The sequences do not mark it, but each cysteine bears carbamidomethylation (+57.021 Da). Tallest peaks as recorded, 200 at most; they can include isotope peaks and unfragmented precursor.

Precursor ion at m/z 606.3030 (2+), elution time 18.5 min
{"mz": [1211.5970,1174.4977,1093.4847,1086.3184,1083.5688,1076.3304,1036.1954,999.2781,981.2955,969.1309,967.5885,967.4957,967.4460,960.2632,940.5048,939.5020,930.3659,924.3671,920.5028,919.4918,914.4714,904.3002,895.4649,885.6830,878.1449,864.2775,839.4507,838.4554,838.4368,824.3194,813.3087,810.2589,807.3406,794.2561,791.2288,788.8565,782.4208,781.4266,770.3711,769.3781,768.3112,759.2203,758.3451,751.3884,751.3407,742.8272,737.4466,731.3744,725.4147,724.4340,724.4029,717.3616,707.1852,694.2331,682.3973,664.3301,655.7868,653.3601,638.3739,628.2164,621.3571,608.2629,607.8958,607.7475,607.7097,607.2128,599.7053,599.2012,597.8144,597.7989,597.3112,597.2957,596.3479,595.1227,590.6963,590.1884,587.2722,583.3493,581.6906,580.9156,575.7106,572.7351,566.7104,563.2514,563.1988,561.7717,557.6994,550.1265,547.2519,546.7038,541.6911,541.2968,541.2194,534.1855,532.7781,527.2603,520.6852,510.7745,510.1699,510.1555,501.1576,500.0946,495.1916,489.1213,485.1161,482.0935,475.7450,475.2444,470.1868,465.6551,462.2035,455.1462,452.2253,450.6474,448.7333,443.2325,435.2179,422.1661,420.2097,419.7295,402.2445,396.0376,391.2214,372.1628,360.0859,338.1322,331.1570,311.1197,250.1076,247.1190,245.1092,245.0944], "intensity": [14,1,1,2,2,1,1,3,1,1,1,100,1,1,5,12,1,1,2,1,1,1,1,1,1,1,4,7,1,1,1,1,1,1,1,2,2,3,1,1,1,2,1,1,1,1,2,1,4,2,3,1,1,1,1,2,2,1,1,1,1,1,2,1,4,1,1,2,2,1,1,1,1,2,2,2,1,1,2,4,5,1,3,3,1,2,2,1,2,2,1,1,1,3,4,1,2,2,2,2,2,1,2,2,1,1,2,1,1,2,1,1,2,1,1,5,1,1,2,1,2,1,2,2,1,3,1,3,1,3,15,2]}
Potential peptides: {"AGGTRPLAGGEPE": "very strong"}
Elemental formula: C50H82N16O19
Calculated mass: 1210.5942 Da
Share of listed intensity explained: 52%
Source protein: Acyl-CoA thioesterase II (CCNA_02557, A0A0H3CCF3)
Observed mass: 1210.591 Da
Peak annotations: y2 at 245.1092, b9++ at 391.2214, b10++ at 419.7295, b5 at 443.2325, y5-H2O at 470.1868, b11-H2O++ at 475.2444, b11-NH3++ at 475.7450, b12++ at 532.7781, y6-H2O at 541.2194, y12-H2O++ at 561.7717, precursor-H2O++ at 597.2957, precursor-NH3++ at 597.7989, b7 at 653.3601, b8 at 724.4029, y8 at 769.3781, b9 at 781.4266, b10 at 838.4554, a11 at 939.5020, a11 isotope at 940.5048, b11 at 967.4957, precursor at 1211.5970

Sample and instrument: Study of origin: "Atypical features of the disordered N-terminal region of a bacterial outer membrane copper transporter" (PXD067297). The sample was prepared from Caulobacter vibrioides NA1000. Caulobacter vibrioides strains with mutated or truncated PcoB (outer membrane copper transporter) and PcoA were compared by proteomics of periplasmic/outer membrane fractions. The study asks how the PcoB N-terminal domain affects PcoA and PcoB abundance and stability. Sample details: strain: NA1000; medium: PYE. Proteolytic enzyme: trypsin. Acquisition was done on timsTOF Pro.